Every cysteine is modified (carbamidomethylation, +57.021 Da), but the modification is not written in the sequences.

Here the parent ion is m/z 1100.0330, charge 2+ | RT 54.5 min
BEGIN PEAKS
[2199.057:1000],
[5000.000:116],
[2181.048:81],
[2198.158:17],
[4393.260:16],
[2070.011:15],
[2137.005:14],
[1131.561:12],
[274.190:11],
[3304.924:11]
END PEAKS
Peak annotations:
274.190: y2
1131.561: b10
2070.011: y18
2199.057: parent
Top candidate: ESKPLNSFEVNSDYVTDVR - 60%

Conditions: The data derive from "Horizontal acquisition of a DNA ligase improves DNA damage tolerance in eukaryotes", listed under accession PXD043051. Species: Adineta vaga. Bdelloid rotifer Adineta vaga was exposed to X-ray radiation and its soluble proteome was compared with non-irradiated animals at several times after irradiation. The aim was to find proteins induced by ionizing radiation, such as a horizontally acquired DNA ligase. Experimental condition: material: whole animal soluble protein extract. Cleavage enzyme: trypsin. The instrument was timsTOF Pro.